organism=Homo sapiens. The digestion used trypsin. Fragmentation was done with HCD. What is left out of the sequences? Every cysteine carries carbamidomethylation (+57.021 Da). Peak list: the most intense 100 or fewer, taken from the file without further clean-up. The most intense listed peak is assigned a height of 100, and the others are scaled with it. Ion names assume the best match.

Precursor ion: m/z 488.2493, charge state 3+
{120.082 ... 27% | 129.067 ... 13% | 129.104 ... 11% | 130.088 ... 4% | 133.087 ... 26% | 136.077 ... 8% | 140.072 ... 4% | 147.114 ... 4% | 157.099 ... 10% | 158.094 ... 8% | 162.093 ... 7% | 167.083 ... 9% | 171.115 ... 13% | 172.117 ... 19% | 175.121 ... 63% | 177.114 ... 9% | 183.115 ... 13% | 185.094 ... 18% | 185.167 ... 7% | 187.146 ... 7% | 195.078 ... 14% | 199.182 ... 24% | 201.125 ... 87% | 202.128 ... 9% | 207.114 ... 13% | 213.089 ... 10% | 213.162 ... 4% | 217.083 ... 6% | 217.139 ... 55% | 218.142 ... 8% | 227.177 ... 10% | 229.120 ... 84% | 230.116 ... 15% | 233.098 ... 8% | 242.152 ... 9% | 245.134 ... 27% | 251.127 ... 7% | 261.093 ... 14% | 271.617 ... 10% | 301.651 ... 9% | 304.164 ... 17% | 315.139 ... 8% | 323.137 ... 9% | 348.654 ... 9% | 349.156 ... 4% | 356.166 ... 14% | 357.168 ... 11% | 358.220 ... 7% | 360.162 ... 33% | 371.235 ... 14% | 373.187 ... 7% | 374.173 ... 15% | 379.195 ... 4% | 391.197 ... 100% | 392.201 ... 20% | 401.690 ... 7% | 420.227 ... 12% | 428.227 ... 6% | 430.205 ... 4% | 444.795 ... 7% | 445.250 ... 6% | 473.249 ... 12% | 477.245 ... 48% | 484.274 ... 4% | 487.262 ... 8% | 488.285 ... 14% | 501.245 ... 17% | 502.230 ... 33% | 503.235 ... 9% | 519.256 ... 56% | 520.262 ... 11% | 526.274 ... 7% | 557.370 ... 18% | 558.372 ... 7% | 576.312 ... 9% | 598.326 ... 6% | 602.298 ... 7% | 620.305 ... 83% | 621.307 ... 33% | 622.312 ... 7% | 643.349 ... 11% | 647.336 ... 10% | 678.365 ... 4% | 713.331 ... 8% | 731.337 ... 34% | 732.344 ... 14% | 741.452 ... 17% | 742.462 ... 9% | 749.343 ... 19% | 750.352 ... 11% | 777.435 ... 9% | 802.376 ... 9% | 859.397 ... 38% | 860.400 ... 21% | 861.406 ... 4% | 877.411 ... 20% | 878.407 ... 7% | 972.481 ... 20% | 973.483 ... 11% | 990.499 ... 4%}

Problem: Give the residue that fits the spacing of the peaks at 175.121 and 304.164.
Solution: That is a gap of 129.043, so it matches glutamate (E) (residue mass 129.043).

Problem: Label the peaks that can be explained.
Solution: 391.197 [y3], 201.125 [a2], 229.120 [b2], 620.305 [y5], 175.121 [y1], 519.256 [y4], 217.139 [internal ML-CO], 859.397 [y8-H2O], 731.337 [y6-H2O], 502.230 [y4-NH3], 360.162 [b3], 621.307 [y5 iso1], 245.134 [internal ML], 199.182 [internal LL-CO], 860.400 [y8-H2O iso1], 877.411 [y8], 972.481 [y9-H2O], 392.201 [y3 iso1], 749.343 [y6], 304.164 [y2], 501.245 [y4-H2O], 374.173 [y3-NH3], 230.116 [internal TQ], 261.093 [internal EM], 732.344 [y6-H2O iso1], 171.115 [internal LG], 129.067 [internal GA], 473.249 [b4], 973.483 [y9-H2O iso1], 750.352 [y6 iso1], 643.349 [b6], 520.262 [y4 iso1], 227.177 [internal LL], 301.651 [y5-H2O++], 802.376 [y7-H2O], 503.235 [y4-NH3 iso1], 242.152 [internal LGA], 202.128 [a2 iso1], 158.094 [y1-NH3], 218.142 [internal ML-CO iso1], 487.262 [internal EMLL], 233.098 [internal EM-CO], 878.407 [y8 iso1], 401.690 [y7-H2O++], 373.187 [y3-H2O], 622.312 [y5 iso2], 602.298 [y5-H2O], 358.220 [internal MLL], 251.127 [y4-H2O++], 217.083 [internal SE], 445.250 [a4], 861.406 [y8-H2O iso2], 430.205 [y8-H2O++], 990.499 [y9]

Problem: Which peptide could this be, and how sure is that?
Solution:
- VEMLLGAETQSER [high, 99%]

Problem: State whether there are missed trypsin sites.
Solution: No missed sites.

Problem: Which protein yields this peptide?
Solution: Rho guanine nucleotide exchange factor 26 (ARHGEF26, Q96DR7), residues 758 to 770.